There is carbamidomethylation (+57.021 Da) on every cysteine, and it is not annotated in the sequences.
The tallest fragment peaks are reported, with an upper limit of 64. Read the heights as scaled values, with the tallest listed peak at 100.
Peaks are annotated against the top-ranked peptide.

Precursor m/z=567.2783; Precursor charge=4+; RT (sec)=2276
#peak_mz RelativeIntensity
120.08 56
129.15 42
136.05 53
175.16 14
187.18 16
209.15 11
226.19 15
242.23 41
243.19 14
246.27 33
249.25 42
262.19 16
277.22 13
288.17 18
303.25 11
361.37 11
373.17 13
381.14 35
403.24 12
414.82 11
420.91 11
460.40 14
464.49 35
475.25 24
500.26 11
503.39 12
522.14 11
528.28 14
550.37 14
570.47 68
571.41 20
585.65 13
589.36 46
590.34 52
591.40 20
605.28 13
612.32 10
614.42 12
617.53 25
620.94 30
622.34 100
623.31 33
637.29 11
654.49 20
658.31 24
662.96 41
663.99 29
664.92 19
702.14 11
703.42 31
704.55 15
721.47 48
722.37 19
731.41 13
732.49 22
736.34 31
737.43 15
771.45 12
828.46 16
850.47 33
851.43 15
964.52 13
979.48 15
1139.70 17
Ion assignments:
| m/z | ion |
|---|---|
| 175.16 | y1 +R |
| 303.25 | y2 +Q |
| 503.39 | y4 +AE |
| 590.34 | y5 +S |
| 703.42 | y6 +L |
| 420.91 | y7 2+ +H |
| 464.49 | y8 2+ +S |
| 1139.70 | y10 +PD |
| 570.47 | y10 2+ |
| 620.94 | y11 2+ +T |
| 277.22 | b2 +YL |
| 249.25 | a2 |
| 522.14 | y9 2+ or b13 3+ |
| 120.08 | immonium F |
| 136.05 | immonium Y |
| 591.40 | y5 isotope |
| 704.55 | y6 isotope |
Top hit: YLCNKFSLTPDSHLSAEQR (confidence 99%)
Mods: only the fixed ones
Formula: C98H152N28O32S
Cleavages seen: 10 of 18
Protein match: Failed axon connections protein (A0A913XQ18)
Position in protein: 129-147
Stretches of unproven order: Y1-L2, C3-L8, P10-D11, A16-E17

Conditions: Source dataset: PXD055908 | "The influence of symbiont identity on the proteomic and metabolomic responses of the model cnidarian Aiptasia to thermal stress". The sample was obtained from Exaiptasia diaphana. Experimental condition: material: host tissue fraction (symbionts removed). Digestion enzyme: trypsin. Note that the data were acquired on Orbitrap Fusion Lumos with HCD fragmentation. Low-resolution MS/MS; allow 0.5 m/z on fragment masses.